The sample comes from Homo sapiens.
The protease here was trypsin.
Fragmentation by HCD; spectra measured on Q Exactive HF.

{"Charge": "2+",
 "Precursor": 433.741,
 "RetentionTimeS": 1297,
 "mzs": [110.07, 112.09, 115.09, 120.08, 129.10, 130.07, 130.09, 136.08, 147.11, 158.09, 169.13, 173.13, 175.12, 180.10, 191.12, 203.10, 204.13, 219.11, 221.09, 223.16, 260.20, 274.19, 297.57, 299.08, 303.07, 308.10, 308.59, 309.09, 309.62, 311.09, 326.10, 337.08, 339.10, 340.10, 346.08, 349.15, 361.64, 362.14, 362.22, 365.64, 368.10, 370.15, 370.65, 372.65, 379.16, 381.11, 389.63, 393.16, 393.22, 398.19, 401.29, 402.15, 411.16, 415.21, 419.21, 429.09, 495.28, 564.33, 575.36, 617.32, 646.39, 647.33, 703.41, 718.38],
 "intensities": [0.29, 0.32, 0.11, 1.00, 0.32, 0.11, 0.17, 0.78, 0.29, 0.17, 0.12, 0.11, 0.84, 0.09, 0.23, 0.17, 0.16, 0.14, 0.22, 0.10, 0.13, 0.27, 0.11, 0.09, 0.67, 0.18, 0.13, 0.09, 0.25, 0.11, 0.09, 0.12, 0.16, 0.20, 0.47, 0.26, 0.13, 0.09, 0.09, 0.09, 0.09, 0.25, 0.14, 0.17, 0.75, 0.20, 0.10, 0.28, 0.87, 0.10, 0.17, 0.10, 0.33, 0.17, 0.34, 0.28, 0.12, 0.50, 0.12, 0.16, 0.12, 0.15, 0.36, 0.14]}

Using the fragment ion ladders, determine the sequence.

From precursor m/z 433.741 and charge 2+, the neutral mass comes to 865.467 Da.

y ladder from the C-terminus, baseline water + proton = 19.018:
y1 175.12: +156.10 = R
y2 274.19: +99.07 = V
y(n) 575.36: +301.17 = residues not identified by this step
y(n) 646.39: +71.03 = A
y(n) 703.41: +57.02 = G
Subtract the last y ion from the whole peptide (MH+): 163.06 = Y

Combined: YGA(301.17 Da)VR. These steps give only the mass of each gap.

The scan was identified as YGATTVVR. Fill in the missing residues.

301.17: TTV, 301.164 by calculation
Calculated mass 865.466 Da; observed 865.467 Da.

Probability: 0.99
Fragment annotation: 175.12 = y1+ | 136.08 = immonium Y | 703.41 = y7+ | 112.09 = immonium R-NH3 | 274.19 = y2+ | 221.09 = b2+ | 158.09 = y1-NH3+ | 575.36 = y5+ | 646.39 = y6+